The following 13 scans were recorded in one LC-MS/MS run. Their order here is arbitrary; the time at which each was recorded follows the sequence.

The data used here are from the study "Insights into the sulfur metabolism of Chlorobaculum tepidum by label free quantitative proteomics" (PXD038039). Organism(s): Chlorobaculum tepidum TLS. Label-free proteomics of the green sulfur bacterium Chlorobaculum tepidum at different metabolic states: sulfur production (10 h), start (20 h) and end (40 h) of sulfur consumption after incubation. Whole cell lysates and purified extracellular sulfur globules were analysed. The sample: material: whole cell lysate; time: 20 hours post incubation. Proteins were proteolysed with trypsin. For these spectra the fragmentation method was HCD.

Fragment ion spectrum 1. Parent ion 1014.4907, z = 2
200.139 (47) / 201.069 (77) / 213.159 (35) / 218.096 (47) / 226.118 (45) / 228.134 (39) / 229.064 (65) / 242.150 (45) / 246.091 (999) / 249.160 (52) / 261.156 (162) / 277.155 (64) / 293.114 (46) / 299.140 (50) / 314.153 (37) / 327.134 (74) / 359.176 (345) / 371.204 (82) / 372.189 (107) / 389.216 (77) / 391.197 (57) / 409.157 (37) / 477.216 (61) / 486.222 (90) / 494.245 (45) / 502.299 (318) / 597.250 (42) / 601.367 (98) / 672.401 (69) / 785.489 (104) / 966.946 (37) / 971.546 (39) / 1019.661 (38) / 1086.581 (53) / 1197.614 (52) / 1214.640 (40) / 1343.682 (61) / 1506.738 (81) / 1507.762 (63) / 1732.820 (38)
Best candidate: MNIYYEQDADLAVLQNK - 99%
Matched peaks:
200.139 (47) NI-CO internal / 201.069 (77) n/a / 213.159 (35) VL internal / 218.096 (47) a2 / 226.118 (45) n/a / 228.134 (39) NI internal / 229.064 (65) b2-NH3 / 242.150 (45) LQ internal / 246.091 (999) b2 / 249.160 (52) IY-CO internal / 261.156 (162) y2 / 277.155 (64) IY internal / 293.114 (46) YE internal / 299.140 (50) YY-CO internal / 314.153 (37) n/a / 327.134 (74) YY internal / 359.176 (345) b3 / 371.204 (82) y3-H2O / 372.189 (107) y3-NH3 / 389.216 (77) y3 / 391.197 (57) NIY internal / 409.157 (37) n/a / 477.216 (61) n/a / 486.222 (90) n/a / 494.245 (45) n/a / 502.299 (318) y4 / 597.250 (42) n/a / 601.367 (98) y5 / 672.401 (69) y6 / 785.489 (104) y7 / 966.946 (37) n/a / 971.546 (39) y9 / 1019.661 (38) n/a / 1086.581 (53) y10 / 1197.614 (52) y11-NH3 / 1214.640 (40) y11 / 1343.682 (61) y12 / 1506.738 (81) y13 / 1507.762 (63) n/a / 1732.820 (38) n/a
RT: 127.8 min

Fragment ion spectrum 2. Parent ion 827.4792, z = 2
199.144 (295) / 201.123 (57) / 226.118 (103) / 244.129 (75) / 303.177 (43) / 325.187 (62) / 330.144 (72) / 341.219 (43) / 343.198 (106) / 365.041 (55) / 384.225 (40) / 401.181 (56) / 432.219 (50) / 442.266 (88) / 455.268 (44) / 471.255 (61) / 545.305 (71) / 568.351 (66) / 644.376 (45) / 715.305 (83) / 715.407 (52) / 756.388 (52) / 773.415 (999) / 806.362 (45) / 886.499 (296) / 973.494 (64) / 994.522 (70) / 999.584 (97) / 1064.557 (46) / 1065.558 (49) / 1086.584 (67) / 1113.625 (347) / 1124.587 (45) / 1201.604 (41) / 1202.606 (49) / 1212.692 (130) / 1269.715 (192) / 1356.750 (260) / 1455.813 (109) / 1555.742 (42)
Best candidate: VVVSGVNLIPTASIER - 99%
Matched peaks:
199.144 (295) b2 / 201.123 (57) SI internal / 226.118 (103) VSG-H2O internal / 244.129 (75) VSG internal / 303.177 (43) n/a / 325.187 (62) n/a / 330.144 (72) n/a / 341.219 (43) NLI internal / 343.198 (106) VVSG internal / 365.041 (55) n/a / 384.225 (40) GVNL internal / 401.181 (56) n/a / 432.219 (50) n/a / 442.266 (88) b5 / 455.268 (44) n/a / 471.255 (61) n/a / 545.305 (71) n/a / 568.351 (66) n/a / 644.376 (45) n/a / 715.305 (83) n/a / 715.407 (52) n/a / 756.388 (52) y7-NH3 / 773.415 (999) y7 / 806.362 (45) n/a / 886.499 (296) y8 / 973.494 (64) n/a / 994.522 (70) n/a / 999.584 (97) y9 / 1064.557 (46) n/a / 1065.558 (49) n/a / 1086.584 (67) n/a / 1113.625 (347) y10 / 1124.587 (45) n/a / 1201.604 (41) n/a / 1202.606 (49) n/a / 1212.692 (130) y11 / 1269.715 (192) y12 / 1356.750 (260) y13 / 1455.813 (109) y14 / 1555.742 (42) n/a
RT: 136.2 min

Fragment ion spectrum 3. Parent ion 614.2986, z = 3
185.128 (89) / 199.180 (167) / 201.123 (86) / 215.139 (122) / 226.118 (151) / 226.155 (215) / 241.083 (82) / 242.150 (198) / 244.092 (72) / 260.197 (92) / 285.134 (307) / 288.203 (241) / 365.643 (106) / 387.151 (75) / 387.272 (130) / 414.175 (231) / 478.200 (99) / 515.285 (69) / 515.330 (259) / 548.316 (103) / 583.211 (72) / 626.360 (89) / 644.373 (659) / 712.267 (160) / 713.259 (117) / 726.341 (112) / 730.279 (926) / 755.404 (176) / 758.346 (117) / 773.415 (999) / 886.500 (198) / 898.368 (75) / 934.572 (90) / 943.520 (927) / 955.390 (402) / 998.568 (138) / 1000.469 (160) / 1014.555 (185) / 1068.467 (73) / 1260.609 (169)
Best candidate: FHESNDPAGLEEQVLR - 99%
Matched peaks:
185.128 (89) n/a / 199.180 (167) n/a / 201.123 (86) n/a / 215.139 (122) n/a / 226.118 (151) PAG internal / 226.155 (215) n/a / 241.083 (82) n/a / 242.150 (198) AGL internal / 244.092 (72) n/a / 260.197 (92) n/a / 285.134 (307) b2 / 288.203 (241) y2 / 365.643 (106) b6(2+) / 387.151 (75) EEQ internal / 387.272 (130) y3 / 414.175 (231) b3 / 478.200 (99) b9(2+) / 515.285 (69) n/a / 515.330 (259) y4 / 548.316 (103) n/a / 583.211 (72) n/a / 626.360 (89) y5-H2O / 644.373 (659) y5 / 712.267 (160) b6-H2O / 713.259 (117) b6-NH3 / 726.341 (112) n/a / 730.279 (926) b6 / 755.404 (176) y6-H2O / 758.346 (117) n/a / 773.415 (999) y6 / 886.500 (198) y7 / 898.368 (75) b8 / 934.572 (90) n/a / 943.520 (927) y8 / 955.390 (402) b9 / 998.568 (138) n/a / 1000.469 (160) n/a / 1014.555 (185) y9 / 1068.467 (73) b10 / 1260.609 (169) n/a
RT: 104.2 min

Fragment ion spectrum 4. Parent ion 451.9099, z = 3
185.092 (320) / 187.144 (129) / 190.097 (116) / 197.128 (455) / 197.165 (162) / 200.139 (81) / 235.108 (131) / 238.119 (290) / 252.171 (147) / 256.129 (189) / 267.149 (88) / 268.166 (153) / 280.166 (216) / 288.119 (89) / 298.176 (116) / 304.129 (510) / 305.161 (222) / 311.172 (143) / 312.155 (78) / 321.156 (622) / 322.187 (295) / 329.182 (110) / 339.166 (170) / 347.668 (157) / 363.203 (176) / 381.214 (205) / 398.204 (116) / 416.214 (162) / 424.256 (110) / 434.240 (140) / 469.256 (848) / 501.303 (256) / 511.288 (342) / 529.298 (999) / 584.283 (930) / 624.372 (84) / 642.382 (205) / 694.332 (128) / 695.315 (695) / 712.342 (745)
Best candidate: KAESLLQDFFR - 99%
Matched peaks:
185.092 (320) n/a / 187.144 (129) n/a / 190.097 (116) n/a / 197.128 (455) n/a / 197.165 (162) n/a / 200.139 (81) b2 / 235.108 (131) n/a / 238.119 (290) n/a / 252.171 (147) n/a / 256.129 (189) n/a / 267.149 (88) n/a / 268.166 (153) n/a / 280.166 (216) n/a / 288.119 (89) AES internal / 298.176 (116) n/a / 304.129 (510) n/a / 305.161 (222) y2-NH3 / 311.172 (143) b3-H2O / 312.155 (78) b3-NH3 / 321.156 (622) n/a / 322.187 (295) y2 / 329.182 (110) b3 / 339.166 (170) n/a / 347.668 (157) y5-H2O(2+) / 363.203 (176) n/a / 381.214 (205) n/a / 398.204 (116) b4-H2O / 416.214 (162) b4 / 424.256 (110) n/a / 434.240 (140) n/a / 469.256 (848) y3 / 501.303 (256) a5 / 511.288 (342) b5-H2O / 529.298 (999) b5 / 584.283 (930) y4 / 624.372 (84) b6-H2O / 642.382 (205) b6 / 694.332 (128) y5-H2O / 695.315 (695) y5-NH3 / 712.342 (745) y5
RT: 155.0 min

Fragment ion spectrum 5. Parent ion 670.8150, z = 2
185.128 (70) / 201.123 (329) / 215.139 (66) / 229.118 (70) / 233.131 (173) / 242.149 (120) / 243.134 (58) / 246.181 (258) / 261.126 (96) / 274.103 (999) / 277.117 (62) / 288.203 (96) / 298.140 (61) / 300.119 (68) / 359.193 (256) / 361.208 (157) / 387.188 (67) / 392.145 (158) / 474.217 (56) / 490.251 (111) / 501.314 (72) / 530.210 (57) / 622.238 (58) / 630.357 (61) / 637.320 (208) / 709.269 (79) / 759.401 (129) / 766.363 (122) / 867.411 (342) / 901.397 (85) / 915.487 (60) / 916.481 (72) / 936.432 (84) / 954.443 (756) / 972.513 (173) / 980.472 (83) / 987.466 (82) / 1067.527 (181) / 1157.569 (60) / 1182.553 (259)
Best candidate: SADLSTEFEDVK - 99%
Matched peaks:
185.128 (70) n/a / 201.123 (329) LS internal / 215.139 (66) n/a / 229.118 (70) DL internal / 233.131 (173) n/a / 242.149 (120) n/a / 243.134 (58) n/a / 246.181 (258) y2 / 261.126 (96) n/a / 274.103 (999) b3 / 277.117 (62) EF internal / 288.203 (96) n/a / 298.140 (61) n/a / 300.119 (68) n/a / 359.193 (256) n/a / 361.208 (157) y3 / 387.188 (67) b4 / 392.145 (158) FED internal / 474.217 (56) b5 / 490.251 (111) y4 / 501.314 (72) n/a / 530.210 (57) n/a / 622.238 (58) n/a / 630.357 (61) n/a / 637.320 (208) y5 / 709.269 (79) n/a / 759.401 (129) n/a / 766.363 (122) y6 / 867.411 (342) y7 / 901.397 (85) n/a / 915.487 (60) n/a / 916.481 (72) n/a / 936.432 (84) y8-H2O / 954.443 (756) y8 / 972.513 (173) n/a / 980.472 (83) n/a / 987.466 (82) n/a / 1067.527 (181) y9 / 1157.569 (60) n/a / 1182.553 (259) y10
Probably mixed in: IAGIDEDAVVPDK, 2+, precursor 671.35. Ions: b2 185.128, b3 242.149, y3 359.193, y9 987.466, y11 1157.569
RT: 94.3 min

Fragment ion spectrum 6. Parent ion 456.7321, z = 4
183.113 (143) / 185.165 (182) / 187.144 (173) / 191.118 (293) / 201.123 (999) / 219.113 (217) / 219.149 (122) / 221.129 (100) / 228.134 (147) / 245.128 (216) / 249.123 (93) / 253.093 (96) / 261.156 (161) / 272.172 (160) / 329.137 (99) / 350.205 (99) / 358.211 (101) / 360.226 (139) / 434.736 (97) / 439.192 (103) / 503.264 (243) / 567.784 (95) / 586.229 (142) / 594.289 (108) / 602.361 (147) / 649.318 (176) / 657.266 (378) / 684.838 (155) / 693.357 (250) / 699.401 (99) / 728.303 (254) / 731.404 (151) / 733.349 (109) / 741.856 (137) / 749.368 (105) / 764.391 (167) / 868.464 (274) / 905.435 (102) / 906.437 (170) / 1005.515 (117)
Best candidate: DIINAYEHHEEGLRK - 99%
Matched peaks:
183.113 (143) n/a / 185.165 (182) n/a / 187.144 (173) n/a / 191.118 (293) n/a / 201.123 (999) a2 / 219.113 (217) n/a / 219.149 (122) n/a / 221.129 (100) n/a / 228.134 (147) n/a / 245.128 (216) n/a / 249.123 (93) n/a / 253.093 (96) n/a / 261.156 (161) n/a / 272.172 (160) n/a / 329.137 (99) n/a / 350.205 (99) n/a / 358.211 (101) n/a / 360.226 (139) n/a / 434.736 (97) y7(2+) / 439.192 (103) n/a / 503.264 (243) y8(2+) / 567.784 (95) y9(2+) / 586.229 (142) n/a / 594.289 (108) n/a / 602.361 (147) y5 / 649.318 (176) y10(2+) / 657.266 (378) n/a / 684.838 (155) y11(2+) / 693.357 (250) n/a / 699.401 (99) n/a / 728.303 (254) n/a / 731.404 (151) y6 / 733.349 (109) y12-NH3(2+) / 741.856 (137) y12(2+) / 749.368 (105) n/a / 764.391 (167) n/a / 868.464 (274) y7 / 905.435 (102) n/a / 906.437 (170) n/a / 1005.515 (117) y8
RT: 82.9 min

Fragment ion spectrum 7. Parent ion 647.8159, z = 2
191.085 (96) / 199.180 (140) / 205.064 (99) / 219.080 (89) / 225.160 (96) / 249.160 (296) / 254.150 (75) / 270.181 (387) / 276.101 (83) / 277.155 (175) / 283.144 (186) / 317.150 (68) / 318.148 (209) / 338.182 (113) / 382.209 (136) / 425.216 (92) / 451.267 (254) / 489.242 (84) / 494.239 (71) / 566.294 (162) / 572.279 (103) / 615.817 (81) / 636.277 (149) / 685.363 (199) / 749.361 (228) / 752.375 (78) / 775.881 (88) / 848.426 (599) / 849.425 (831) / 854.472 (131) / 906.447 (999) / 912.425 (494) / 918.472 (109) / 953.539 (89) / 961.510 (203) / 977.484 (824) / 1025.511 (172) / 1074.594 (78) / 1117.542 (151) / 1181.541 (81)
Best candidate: LGM(ox)AGPWDLYR - 99%
Matched peaks:
191.085 (96) M(ox)A-CO internal / 199.180 (140) n/a / 205.064 (99) GM(ox) internal / 219.080 (89) M(ox)A internal / 225.160 (96) n/a / 249.160 (296) LY-CO internal / 254.150 (75) b3-CH4SO / 270.181 (387) n/a / 276.101 (83) GM(ox)A internal / 277.155 (175) LY internal / 283.144 (186) n/a / 317.150 (68) n/a / 318.148 (209) b3 / 338.182 (113) y2 / 382.209 (136) b5-CH4SO / 425.216 (92) y6(2+) / 451.267 (254) y3 / 489.242 (84) y8(2+) / 494.239 (71) n/a / 566.294 (162) y4 / 572.279 (103) n/a / 615.817 (81) p-CH4SO(2+) / 636.277 (149) n/a / 685.363 (199) n/a / 749.361 (228) n/a / 752.375 (78) y5 / 775.881 (88) n/a / 848.426 (599) n/a / 849.425 (831) y6 / 854.472 (131) n/a / 906.447 (999) y7 / 912.425 (494) n/a / 918.472 (109) n/a / 953.539 (89) n/a / 961.510 (203) n/a / 977.484 (824) y8 / 1025.511 (172) n/a / 1074.594 (78) n/a / 1117.542 (151) y10-CH4SO / 1181.541 (81) y10
Probably mixed in: GVLIYLM(ox)QEGR, 2+, precursor 647.85. Ions: b3 270.181, y5 636.277, y6 749.361, y7 912.425, y8 1025.511
RT: 119.9 min

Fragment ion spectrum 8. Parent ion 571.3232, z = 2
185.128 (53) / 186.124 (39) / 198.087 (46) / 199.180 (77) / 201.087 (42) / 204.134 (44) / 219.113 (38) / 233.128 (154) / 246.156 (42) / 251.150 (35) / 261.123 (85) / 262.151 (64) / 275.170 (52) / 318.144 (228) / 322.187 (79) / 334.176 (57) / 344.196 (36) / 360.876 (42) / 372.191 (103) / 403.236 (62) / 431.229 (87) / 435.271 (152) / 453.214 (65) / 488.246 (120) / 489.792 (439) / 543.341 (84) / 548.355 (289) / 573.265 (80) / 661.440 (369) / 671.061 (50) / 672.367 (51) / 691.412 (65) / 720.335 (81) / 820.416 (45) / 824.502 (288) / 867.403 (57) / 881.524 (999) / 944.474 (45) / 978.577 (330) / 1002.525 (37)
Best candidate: YPGYLLLFR - 99%
Matched peaks:
185.128 (53) n/a / 186.124 (39) n/a / 198.087 (46) n/a / 199.180 (77) n/a / 201.087 (42) n/a / 204.134 (44) n/a / 219.113 (38) n/a / 233.128 (154) a2 / 246.156 (42) n/a / 251.150 (35) n/a / 261.123 (85) b2 / 262.151 (64) n/a / 275.170 (52) n/a / 318.144 (228) b3 / 322.187 (79) y2 / 334.176 (57) GYL internal / 344.196 (36) n/a / 360.876 (42) n/a / 372.191 (103) n/a / 403.236 (62) n/a / 431.229 (87) PGYL internal / 435.271 (152) y3 / 453.214 (65) n/a / 488.246 (120) n/a / 489.792 (439) y8(2+) / 543.341 (84) n/a / 548.355 (289) y4 / 573.265 (80) n/a / 661.440 (369) y5 / 671.061 (50) n/a / 672.367 (51) n/a / 691.412 (65) n/a / 720.335 (81) n/a / 820.416 (45) n/a / 824.502 (288) y6 / 867.403 (57) n/a / 881.524 (999) y7 / 944.474 (45) n/a / 978.577 (330) y8 / 1002.525 (37) n/a
RT: 161.2 min

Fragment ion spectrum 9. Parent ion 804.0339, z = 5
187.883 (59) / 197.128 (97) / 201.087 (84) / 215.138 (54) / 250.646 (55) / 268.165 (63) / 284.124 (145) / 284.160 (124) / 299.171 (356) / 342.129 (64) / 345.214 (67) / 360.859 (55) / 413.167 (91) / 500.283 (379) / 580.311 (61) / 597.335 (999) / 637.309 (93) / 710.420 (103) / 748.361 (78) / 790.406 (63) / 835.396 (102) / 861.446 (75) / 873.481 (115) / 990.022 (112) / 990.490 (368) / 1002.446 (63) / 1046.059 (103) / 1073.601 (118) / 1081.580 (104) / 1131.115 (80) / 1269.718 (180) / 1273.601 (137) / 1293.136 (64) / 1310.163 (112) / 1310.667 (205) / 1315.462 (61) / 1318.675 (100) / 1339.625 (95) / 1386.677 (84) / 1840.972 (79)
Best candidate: AEYIRDIEPGEILLIDHLAVDNEKPVSLYLPPVER - 99%
Matched peaks:
187.883 (59) n/a / 197.128 (97) PV internal / 201.087 (84) b2 / 215.138 (54) n/a / 250.646 (55) y4(2+) / 268.165 (63) n/a / 284.124 (145) EPG internal / 284.160 (124) PVS internal / 299.171 (356) y5(2+) / 342.129 (64) n/a / 345.214 (67) n/a / 360.859 (55) n/a / 413.167 (91) EPGE internal / 500.283 (379) y4 / 580.311 (61) y5-NH3 / 597.335 (999) y5 / 637.309 (93) b11(2+) / 710.420 (103) y6 / 748.361 (78) b6 / 790.406 (63) n/a / 835.396 (102) n/a / 861.446 (75) b7 / 873.481 (115) y7 / 990.022 (112) n/a / 990.490 (368) b8 / 1002.446 (63) n/a / 1046.059 (103) b18(2+) / 1073.601 (118) y9 / 1081.580 (104) b19(2+) / 1131.115 (80) b20(2+) / 1269.718 (180) y11 / 1273.601 (137) b11 / 1293.136 (64) n/a / 1310.163 (112) b23(2+) / 1310.667 (205) b23(2+) 13C / 1315.462 (61) n/a / 1318.675 (100) n/a / 1339.625 (95) n/a / 1386.677 (84) b12 / 1840.972 (79) b16
RT: 177.1 min

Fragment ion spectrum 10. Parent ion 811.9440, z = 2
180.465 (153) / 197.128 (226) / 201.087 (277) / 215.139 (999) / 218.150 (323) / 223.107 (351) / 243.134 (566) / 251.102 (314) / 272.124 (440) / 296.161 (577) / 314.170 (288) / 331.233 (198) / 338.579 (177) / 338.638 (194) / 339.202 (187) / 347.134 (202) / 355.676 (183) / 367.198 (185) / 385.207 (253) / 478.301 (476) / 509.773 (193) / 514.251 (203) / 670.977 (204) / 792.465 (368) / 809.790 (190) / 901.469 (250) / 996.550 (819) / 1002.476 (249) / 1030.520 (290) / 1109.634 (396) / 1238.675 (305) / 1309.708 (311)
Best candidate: ELAAEIGFSQVFLAK - 99%
Matched peaks:
180.465 (153) n/a / 197.128 (226) n/a / 201.087 (277) AE internal / 215.139 (999) a2 / 218.150 (323) y2 / 223.107 (351) n/a / 243.134 (566) b2 / 251.102 (314) n/a / 272.124 (440) AAE internal / 296.161 (577) b3-H2O / 314.170 (288) b3 / 331.233 (198) y3 / 338.579 (177) n/a / 338.638 (194) n/a / 339.202 (187) n/a / 347.134 (202) n/a / 355.676 (183) n/a / 367.198 (185) b4-H2O / 385.207 (253) b4 / 478.301 (476) y4 / 509.773 (193) n/a / 514.251 (203) b5 / 670.977 (204) n/a / 792.465 (368) y7 / 809.790 (190) n/a / 901.469 (250) n/a / 996.550 (819) y9 / 1002.476 (249) n/a / 1030.520 (290) n/a / 1109.634 (396) y10 / 1238.675 (305) y11 / 1309.708 (311) y12
RT: 162.1 min

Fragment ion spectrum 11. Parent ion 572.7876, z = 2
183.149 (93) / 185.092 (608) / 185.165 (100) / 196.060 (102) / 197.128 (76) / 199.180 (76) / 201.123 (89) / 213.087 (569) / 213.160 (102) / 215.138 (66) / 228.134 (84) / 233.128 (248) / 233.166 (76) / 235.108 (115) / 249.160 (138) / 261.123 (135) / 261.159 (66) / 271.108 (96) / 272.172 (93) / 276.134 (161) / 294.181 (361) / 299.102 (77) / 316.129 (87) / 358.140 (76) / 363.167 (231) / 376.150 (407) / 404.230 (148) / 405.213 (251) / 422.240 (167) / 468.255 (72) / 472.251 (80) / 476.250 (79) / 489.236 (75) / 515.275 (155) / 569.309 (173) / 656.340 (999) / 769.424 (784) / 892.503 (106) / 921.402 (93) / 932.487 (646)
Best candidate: DPYLSFQFK - 99%
Matched peaks:
183.149 (93) n/a / 185.092 (608) a2 / 185.165 (100) n/a / 196.060 (102) n/a / 197.128 (76) n/a / 199.180 (76) n/a / 201.123 (89) LS internal / 213.087 (569) b2 / 213.160 (102) n/a / 215.138 (66) n/a / 228.134 (84) n/a / 233.128 (248) PY-CO internal / 233.166 (76) n/a / 235.108 (115) SF internal / 249.160 (138) n/a / 261.123 (135) PY internal / 261.159 (66) n/a / 271.108 (96) n/a / 272.172 (93) n/a / 276.134 (161) FQ internal / 294.181 (361) y2 / 299.102 (77) n/a / 316.129 (87) n/a / 358.140 (76) b3-H2O / 363.167 (231) SFQ internal / 376.150 (407) b3 / 404.230 (148) y3-H2O / 405.213 (251) y3-NH3 / 422.240 (167) y3 / 468.255 (72) n/a / 472.251 (80) n/a / 476.250 (79) LSFQ internal / 489.236 (75) b4 / 515.275 (155) y8(2+) / 569.309 (173) y4 / 656.340 (999) y5 / 769.424 (784) y6 / 892.503 (106) n/a / 921.402 (93) n/a / 932.487 (646) y7
RT: 129.1 min

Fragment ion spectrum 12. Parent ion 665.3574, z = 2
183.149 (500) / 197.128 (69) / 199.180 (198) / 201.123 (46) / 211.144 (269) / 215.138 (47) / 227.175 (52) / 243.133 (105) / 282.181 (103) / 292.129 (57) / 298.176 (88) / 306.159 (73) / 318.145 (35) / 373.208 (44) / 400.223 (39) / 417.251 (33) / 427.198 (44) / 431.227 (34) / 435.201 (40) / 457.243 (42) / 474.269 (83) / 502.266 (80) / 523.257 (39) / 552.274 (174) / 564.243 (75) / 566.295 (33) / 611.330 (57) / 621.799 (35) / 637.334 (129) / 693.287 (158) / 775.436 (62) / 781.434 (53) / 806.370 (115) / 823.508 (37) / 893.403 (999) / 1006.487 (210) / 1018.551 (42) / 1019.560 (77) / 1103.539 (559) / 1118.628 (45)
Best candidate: ILPISIEEEMR - 99%
Matched peaks:
183.149 (500) LP-CO internal / 197.128 (69) n/a / 199.180 (198) a2 / 201.123 (46) IS internal / 211.144 (269) LP internal / 215.138 (47) IE-CO internal / 227.175 (52) b2 / 243.133 (105) IE internal / 282.181 (103) n/a / 292.129 (57) n/a / 298.176 (88) PIS internal / 306.159 (73) y2 / 318.145 (35) n/a / 373.208 (44) n/a / 400.223 (39) n/a / 417.251 (33) n/a / 427.198 (44) n/a / 431.227 (34) n/a / 435.201 (40) y3 / 457.243 (42) n/a / 474.269 (83) n/a / 502.266 (80) n/a / 523.257 (39) n/a / 552.274 (174) y9(2+) / 564.243 (75) y4 / 566.295 (33) n/a / 611.330 (57) n/a / 621.799 (35) n/a / 637.334 (129) n/a / 693.287 (158) y5 / 775.436 (62) n/a / 781.434 (53) n/a / 806.370 (115) y6 / 823.508 (37) n/a / 893.403 (999) y7 / 1006.487 (210) y8 / 1018.551 (42) n/a / 1019.560 (77) n/a / 1103.539 (559) y9 / 1118.628 (45) n/a
RT: 130.5 min

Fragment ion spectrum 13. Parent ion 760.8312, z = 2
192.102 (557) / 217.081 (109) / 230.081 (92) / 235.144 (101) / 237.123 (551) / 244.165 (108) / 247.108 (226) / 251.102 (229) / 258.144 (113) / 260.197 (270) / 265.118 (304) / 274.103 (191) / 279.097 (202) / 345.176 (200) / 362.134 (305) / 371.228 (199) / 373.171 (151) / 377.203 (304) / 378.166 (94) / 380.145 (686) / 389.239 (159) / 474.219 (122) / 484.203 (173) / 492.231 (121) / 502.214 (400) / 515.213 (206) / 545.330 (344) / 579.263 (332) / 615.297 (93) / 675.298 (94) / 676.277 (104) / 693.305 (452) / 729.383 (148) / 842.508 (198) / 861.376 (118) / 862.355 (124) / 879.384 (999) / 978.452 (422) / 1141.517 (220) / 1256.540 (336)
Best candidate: YTDYVWNSDTEK - 99%
Matched peaks:
192.102 (557) n/a / 217.081 (109) TD internal / 230.081 (92) n/a / 235.144 (101) n/a / 237.123 (551) a2 / 244.165 (108) n/a / 247.108 (226) b2-H2O / 251.102 (229) DY-CO internal / 258.144 (113) y2-H2O / 260.197 (270) n/a / 265.118 (304) b2 / 274.103 (191) n/a / 279.097 (202) DY internal / 345.176 (200) n/a / 362.134 (305) b3-H2O / 371.228 (199) n/a / 373.171 (151) n/a / 377.203 (304) y3 / 378.166 (94) DYV internal / 380.145 (686) b3 / 389.239 (159) n/a / 474.219 (122) y4-H2O / 484.203 (173) n/a / 492.231 (121) y4 / 502.214 (400) n/a / 515.213 (206) n/a / 545.330 (344) n/a / 579.263 (332) y5 / 615.297 (93) n/a / 675.298 (94) y6-H2O / 676.277 (104) y6-NH3 / 693.305 (452) y6 / 729.383 (148) n/a / 842.508 (198) n/a / 861.376 (118) y7-H2O / 862.355 (124) y7-NH3 / 879.384 (999) y7 / 978.452 (422) y8 / 1141.517 (220) y9 / 1256.540 (336) y10
RT: 82.2 min